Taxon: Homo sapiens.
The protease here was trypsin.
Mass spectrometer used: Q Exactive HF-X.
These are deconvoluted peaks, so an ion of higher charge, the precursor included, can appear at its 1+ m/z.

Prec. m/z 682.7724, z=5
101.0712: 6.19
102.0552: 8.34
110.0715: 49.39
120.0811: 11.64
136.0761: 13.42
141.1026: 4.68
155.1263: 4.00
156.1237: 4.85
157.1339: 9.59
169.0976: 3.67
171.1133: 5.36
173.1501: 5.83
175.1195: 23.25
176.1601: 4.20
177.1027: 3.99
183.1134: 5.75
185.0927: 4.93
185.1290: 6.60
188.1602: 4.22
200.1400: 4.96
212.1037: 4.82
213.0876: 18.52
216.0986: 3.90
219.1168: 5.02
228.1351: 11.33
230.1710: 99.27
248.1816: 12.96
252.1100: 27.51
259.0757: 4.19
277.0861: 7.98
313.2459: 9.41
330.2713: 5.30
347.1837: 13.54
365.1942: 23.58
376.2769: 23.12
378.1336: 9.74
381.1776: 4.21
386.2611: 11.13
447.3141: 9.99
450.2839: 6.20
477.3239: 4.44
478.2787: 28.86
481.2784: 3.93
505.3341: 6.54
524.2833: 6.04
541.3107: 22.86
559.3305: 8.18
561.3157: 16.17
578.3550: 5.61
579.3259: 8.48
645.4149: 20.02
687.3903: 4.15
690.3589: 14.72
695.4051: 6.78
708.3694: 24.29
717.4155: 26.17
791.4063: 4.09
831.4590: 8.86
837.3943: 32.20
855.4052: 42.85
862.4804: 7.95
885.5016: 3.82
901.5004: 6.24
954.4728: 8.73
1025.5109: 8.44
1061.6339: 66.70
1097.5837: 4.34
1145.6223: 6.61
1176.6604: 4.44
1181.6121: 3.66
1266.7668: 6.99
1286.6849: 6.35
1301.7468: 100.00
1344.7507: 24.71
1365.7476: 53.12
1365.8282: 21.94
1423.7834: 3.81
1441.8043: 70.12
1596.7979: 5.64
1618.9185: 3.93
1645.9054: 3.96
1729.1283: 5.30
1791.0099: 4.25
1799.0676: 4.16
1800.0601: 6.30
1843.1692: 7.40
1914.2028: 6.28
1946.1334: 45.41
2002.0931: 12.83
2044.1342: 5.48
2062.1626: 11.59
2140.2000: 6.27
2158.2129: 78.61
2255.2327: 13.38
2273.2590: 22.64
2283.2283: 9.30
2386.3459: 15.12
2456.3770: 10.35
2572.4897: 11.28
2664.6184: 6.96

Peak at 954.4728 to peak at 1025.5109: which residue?
gap=71.0381; residue=alanine (A); residue mass=71.0371

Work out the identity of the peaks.
y1 +R: 175.1195
y5: 541.3107
y7 +YK(tmt): 1061.6339
y8 +D: 1176.6604
y10 +PA: 1344.7507
y11 +P: 1441.8043
y12 +K(tmt): 1799.0676
y13 +F: 1946.1334
y15 +PD: 2158.2129
y18 +ALN: 2456.3770
y20+++ +M(ox)V: 901.5004
b2 +HN: 252.1100
b3 +L: 365.1942
b4 +I: 478.2787
b5 +T: 579.3259
b6 +E: 708.3694
b7 +M(ox): 855.4052
b8 +V: 954.4728
b9 +A: 1025.5109
y5-NH3: 524.2833
y11-H2O: 1423.7834
y14-NH3: 2044.1342
y15-H2O: 2140.2000
y16-NH3: 2255.2327
b3-H2O: 347.1837
b5-H2O: 561.3157
b6-H2O: 690.3589
b7-CH4SO: 791.4063
b7-H2O: 837.3943
b16-CH4SO: 2002.0931
a4: 450.2839
internal-PA-CO: 141.1026
internal-AL-CO: 157.1339
internal-PA: 169.0976
internal-VA: 171.1133
internal-PD-CO: 185.0927
internal-AL: 185.1290
internal-NL-CO: 200.1400
internal-NP: 212.1037
internal-PD: 213.0876
internal-NL: 228.1351
internal-EM(ox)-H2O: 259.0757
internal-EM(ox): 277.0861
internal-TEM(ox): 378.1336
internal-PPAD: 381.1776
internal-FK(tmt): 505.3341
internal-PDFK(tmt): 717.4155
imm(E): 102.0552
imm(H): 110.0715
imm(F): 120.0811
imm(Y): 136.0761
cleaved tag: 230.1710
y12 isotope: 1800.0601

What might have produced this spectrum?
1. HNLITEM(ox)VALNPDFK(tmt)PPADYK(tmt)PPATR: 99%

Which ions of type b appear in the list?
b2, b3, b4, b5, b6, b7, b8 and b9.

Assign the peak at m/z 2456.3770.
m/z 2456.3770, ion y18, the last 18 residues (ALNPDFKPPADYKPPATR), charge 1+.